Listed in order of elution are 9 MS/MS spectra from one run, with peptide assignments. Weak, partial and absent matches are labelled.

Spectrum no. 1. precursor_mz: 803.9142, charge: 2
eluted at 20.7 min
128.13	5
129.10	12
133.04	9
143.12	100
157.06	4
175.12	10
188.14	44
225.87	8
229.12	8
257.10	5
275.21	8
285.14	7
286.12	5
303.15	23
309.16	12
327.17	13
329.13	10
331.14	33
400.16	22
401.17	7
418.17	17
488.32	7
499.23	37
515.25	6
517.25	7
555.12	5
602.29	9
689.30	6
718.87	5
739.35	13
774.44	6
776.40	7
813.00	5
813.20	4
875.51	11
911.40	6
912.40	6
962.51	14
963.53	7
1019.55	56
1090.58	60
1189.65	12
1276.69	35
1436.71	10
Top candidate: [+57.0215]-LC[+57.0215]SVAGSTSAQNVKK [probable]
Peak annotations: y2 = 275.21 | y4 = 488.32 | y7 = 774.44 | y8 = 875.51 | y9 = 962.51 | y10 = 1019.55 | y11 = 1090.58 | y12 = 1189.65 | y13 = 1276.69 | y14 = 1436.71 | y14 2+ = 718.87 | b2 = 331.14 | b3 = 418.17 | b4 = 517.25 | y1-H2O = 129.10 | b3-H2O = 400.16 | b4-H2O = 499.23 | a1 = 143.12 | a2 = 303.15 | imm(C(cam)) = 133.04

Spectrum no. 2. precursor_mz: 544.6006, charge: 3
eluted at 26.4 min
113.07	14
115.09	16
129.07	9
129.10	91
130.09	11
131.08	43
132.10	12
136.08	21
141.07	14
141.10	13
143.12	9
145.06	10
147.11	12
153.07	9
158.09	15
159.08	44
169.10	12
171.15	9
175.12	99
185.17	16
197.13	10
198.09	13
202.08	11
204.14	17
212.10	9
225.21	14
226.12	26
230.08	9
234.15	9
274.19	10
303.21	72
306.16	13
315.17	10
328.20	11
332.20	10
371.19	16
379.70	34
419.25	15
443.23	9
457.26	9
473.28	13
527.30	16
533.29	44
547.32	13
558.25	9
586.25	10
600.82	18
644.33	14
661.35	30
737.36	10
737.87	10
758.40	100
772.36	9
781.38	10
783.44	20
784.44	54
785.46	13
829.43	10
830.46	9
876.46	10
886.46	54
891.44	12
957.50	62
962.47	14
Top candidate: ASGTN[+0.9840]DKAGAPQNLMR [probable]
Source protein: L-glutamate gamma-semialdehyde dehydrogenase (pruA, A0ABY6IC57)
Protein positions: 505-520
Peak annotations: y1 = 175.12 | y2 = 306.16 | y3 = 419.25 | y4 = 533.29 | y5 = 661.35 | y6 = 758.40 | y6 2+ = 379.70 | y7 = 829.43 | y8 = 886.46 | y9 = 957.50 | y11 2+ = 600.82 | y14 2+ = 737.36 | b2 = 159.08 | y1-NH3 = 158.09 | y6-NH3 2+ = 371.19 | y15-NH3 2+ = 772.36 | b2-H2O = 141.07 | b3-H2O = 198.09 | a2 = 131.08 | int AG = 129.07 | int AP-CO = 141.10 | int SG = 145.06 | int AP = 169.10 | int PQ = 226.12 | int DKA = 315.17 | int KAGA = 328.20 | y14 2+ M+1 = 737.87

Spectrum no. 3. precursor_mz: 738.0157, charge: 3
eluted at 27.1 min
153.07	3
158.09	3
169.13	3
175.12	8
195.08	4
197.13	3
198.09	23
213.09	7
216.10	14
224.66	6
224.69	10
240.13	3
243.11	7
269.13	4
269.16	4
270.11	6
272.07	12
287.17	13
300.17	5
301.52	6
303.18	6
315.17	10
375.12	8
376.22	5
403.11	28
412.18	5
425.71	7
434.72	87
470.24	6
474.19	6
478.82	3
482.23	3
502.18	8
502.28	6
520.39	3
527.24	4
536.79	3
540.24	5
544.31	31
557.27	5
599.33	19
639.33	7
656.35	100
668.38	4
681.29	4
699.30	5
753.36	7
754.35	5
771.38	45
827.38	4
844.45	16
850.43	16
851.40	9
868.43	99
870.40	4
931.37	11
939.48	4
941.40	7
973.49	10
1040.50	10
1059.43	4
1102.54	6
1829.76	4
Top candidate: GSAVNQDGASN[+0.9840]GLTAPNGPAQER [probable]
Peak annotations: y1 = 175.12 | y7 = 771.38 | y8 = 868.43 | y8 2+ = 434.72 | y9 2+ = 470.24 | b3 = 216.10 | b4 = 315.17 | b6 = 557.27 | b12 = 1059.43 | y1-NH3 = 158.09 | y6-H2O = 639.33 | y7-H2O = 753.36 | y7-NH3 = 754.35 | y8-NH3 = 851.40 | y8-H2O 2+ = 425.71 | b3-H2O = 198.09 | b5-NH3 = 412.18 | b6-NH3 = 540.24 | a4 = 287.17 | int NQ = 243.11 | int PNG = 269.13

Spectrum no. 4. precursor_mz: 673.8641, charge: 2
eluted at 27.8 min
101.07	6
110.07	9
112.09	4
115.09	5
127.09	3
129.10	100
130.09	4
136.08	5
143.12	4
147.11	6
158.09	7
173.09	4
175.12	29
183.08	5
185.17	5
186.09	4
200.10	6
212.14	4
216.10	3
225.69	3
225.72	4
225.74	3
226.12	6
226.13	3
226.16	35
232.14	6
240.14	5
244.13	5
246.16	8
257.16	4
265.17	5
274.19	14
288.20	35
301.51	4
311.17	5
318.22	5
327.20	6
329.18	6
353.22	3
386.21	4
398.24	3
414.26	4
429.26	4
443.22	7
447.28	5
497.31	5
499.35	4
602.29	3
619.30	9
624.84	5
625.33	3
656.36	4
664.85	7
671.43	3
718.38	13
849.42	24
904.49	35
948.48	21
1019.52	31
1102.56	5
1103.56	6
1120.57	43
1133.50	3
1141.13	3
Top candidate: PKTAVMVSEEVR as its M+1 isotope [secure]
Peak annotations: y1 = 175.12 | y2 = 274.19 | y5 = 619.30 | y6 = 718.38 | y7 = 849.42 | y8 = 948.48 | y9 = 1019.52 | y10 = 1120.57 | y11 2+ = 624.84 | b2 = 226.16 | b3 = 327.20 | b4 = 398.24 | b5 = 497.31 | y1-NH3 = 158.09 | y2-NH3 = 257.16 | y10-H2O = 1102.56 | prec-NH3 2+ = 664.85 | int TA = 173.09 | imm(R-NH3) = 112.09 | y10-H2O M+1 = 1103.56

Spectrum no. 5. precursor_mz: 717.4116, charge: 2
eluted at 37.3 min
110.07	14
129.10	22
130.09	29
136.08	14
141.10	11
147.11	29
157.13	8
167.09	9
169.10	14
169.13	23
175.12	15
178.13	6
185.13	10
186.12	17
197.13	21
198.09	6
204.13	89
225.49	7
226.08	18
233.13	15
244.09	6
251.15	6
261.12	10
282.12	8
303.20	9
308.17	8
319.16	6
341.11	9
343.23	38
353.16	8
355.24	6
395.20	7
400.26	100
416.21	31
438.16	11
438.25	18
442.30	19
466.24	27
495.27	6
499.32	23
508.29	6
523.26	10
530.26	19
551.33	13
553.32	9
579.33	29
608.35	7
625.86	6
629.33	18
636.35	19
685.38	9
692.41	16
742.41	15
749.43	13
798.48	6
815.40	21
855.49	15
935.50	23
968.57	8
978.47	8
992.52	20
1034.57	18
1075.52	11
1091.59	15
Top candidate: IASGHLLGAD[+57.0215]VPVK [uncertain]; or IASGHLLGADVPVK[+57.0215] [outside chance]
Positional isomers that this scan does not fully resolve.
Peak annotations under the best match: y1 = 147.11 | y3 = 343.23 | y4 = 442.30 | y6 = 685.38 | y7 = 742.41 | y8 = 855.49 | y9 = 968.57 | y10 2+ = 553.32 | b2 = 185.13 | b5 = 466.24 | b6 = 579.33 | b7 = 692.41 | b8 = 749.43 | b10 = 992.52 | b11 = 1091.59 | y1-H2O = 129.10 | y1-NH3 = 130.09 | a2 = 157.13 | a5 = 438.25 | a6 = 551.33 | int SGH = 282.12 | int GHL = 308.17 | int ASGH = 353.16 | int LLGA = 355.24 | int SGHL = 395.20 | imm(H) = 110.07

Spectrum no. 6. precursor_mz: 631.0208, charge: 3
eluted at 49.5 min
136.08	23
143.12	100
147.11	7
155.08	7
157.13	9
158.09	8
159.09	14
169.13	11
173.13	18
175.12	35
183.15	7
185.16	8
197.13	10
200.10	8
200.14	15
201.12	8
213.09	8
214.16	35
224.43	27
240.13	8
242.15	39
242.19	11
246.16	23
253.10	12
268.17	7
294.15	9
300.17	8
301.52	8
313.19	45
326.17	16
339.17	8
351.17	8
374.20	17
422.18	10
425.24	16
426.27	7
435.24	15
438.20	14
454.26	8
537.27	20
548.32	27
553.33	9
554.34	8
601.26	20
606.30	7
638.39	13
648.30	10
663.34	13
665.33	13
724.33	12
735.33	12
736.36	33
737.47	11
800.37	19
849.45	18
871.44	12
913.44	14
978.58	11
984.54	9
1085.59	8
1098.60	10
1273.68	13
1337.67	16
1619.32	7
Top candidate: [+57.0215]-IAALKPDLVIAQYSGM[+15.9949]K [favoured]
Peak annotations: y1 = 147.11 | y2 = 294.15 | y3 = 351.17 | y4 = 438.20 | y5 = 601.26 | y7 = 800.37 | y8 = 913.44 | y12 = 1337.67 | b2 = 242.15 | b3 = 313.19 | b4 = 426.27 | b9 = 978.58 | y4-CH4SO = 374.20 | y5-CH4SO = 537.27 | y6-CH4SO = 665.33 | y7-CH4SO = 736.36 | y8-CH4SO = 849.45 | y12-CH4SO = 1273.68 | a1 = 143.12 | a2 = 214.16 | int PDL = 326.17 | int PDLV = 425.24 | int LKPD = 454.26 | imm(Y) = 136.08

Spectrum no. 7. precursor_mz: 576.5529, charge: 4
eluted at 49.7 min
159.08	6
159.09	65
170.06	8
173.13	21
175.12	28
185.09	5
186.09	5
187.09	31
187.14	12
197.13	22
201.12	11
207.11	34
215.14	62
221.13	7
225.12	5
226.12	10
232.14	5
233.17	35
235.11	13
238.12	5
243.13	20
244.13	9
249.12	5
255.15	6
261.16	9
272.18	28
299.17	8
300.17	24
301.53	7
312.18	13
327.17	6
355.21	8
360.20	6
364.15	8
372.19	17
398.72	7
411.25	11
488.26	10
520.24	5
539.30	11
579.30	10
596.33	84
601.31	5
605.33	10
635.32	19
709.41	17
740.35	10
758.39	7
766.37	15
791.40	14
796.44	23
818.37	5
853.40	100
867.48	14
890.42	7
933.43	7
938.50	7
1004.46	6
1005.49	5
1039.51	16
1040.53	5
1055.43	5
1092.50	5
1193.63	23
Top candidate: ELFLSFEDKPSAAASIGQVHR as its M+1 isotope [secure]
Peak annotations: y1 = 175.12 | y2 = 312.18 | y3 = 411.25 | y4 = 539.30 | y5 = 596.33 | y6 = 709.41 | y6 2+ = 355.21 | y7 = 796.44 | y7 2+ = 398.72 | y8 = 867.48 | y12 = 1193.63 | b2 = 243.13 | y5-NH3 = 579.30 | b2-H2O = 225.12 | b3-H2O = 372.19 | a2 = 215.14 | int IGQ = 299.17 | int PSAA = 327.17 | int SFE = 364.15 | int FEDK = 520.24

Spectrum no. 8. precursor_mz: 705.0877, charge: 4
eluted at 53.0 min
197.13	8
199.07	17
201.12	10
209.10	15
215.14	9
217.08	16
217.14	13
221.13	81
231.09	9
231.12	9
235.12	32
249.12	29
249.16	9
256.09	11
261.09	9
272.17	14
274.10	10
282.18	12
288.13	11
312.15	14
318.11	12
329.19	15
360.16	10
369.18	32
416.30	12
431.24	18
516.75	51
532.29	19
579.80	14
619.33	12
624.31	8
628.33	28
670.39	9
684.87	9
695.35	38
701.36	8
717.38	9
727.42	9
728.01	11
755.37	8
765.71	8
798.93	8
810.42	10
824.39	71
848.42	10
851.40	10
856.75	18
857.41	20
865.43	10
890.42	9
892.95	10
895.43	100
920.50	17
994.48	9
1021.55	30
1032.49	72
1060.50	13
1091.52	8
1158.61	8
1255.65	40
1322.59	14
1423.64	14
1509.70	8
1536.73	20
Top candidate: FTGSEIASRFPDFDTIHAEYTGQRA as its M+1 isotope [probable]
Peak annotations: y4 = 431.24 | y5 = 532.29 | y6 = 695.35 | y7 = 824.39 | y8 = 895.43 | y9 = 1032.49 | y9 2+ = 516.75 | y19 2+ = 1091.52 | y19 3+ = 728.01 | y20 3+ = 765.71 | y23 3+ = 856.75 | y24 3+ = 890.42 | b2 = 249.12 | b2-H2O = 231.12 | b3-H2O = 288.13 | a2 = 221.13 | int TI-H2O = 197.13 | int SE-H2O = 199.07 | int HA = 209.10 | int TI = 215.14 | int SE = 217.08 | int GSE-H2O = 256.09 | int GSE = 274.10 | int FPD = 360.16

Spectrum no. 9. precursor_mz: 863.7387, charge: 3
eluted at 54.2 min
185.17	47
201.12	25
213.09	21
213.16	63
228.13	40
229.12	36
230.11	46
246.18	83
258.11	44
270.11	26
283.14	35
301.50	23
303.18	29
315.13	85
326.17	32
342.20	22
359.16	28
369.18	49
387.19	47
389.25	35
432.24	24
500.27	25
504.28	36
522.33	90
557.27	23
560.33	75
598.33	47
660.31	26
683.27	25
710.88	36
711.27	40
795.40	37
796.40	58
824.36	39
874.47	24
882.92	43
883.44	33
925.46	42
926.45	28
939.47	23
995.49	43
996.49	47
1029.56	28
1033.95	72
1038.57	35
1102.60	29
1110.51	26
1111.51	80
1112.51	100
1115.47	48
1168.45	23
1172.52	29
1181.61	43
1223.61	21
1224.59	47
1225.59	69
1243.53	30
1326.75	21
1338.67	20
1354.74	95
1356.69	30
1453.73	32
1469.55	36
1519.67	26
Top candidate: ATN[+0.9840]GDNHLGGDDWDQRVVDYLVK as its M+1 isotope [favoured]; or ATNGDN[+0.9840]HLGGDDWDQRVVDYLVK as its M+1 isotope [outside chance]
Peak annotations under the best match: y2 = 246.18 | y4 = 522.33 | y9 2+ = 560.33 | y11 2+ = 710.88 | y15 2+ = 882.92 | y16 2+ = 939.47 | b7 = 711.27 | b8 = 824.36 | b12 = 1168.45 | b14 = 1469.55 | b19 2+ = 1033.95 | b20 2+ = 1115.47 | b3-H2O = 270.11 | a7 = 683.27 | int LGG = 228.13

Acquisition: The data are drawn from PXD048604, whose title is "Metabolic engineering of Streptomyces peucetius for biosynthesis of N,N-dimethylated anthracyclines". This one is from Streptomyces peucetius subsp. caesius. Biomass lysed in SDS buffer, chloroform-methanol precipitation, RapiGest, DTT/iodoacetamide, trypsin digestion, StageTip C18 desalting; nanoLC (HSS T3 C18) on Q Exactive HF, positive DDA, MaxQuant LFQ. Proteolytic enzyme: trypsin. Acquisition: HCD on Q Exactive HF.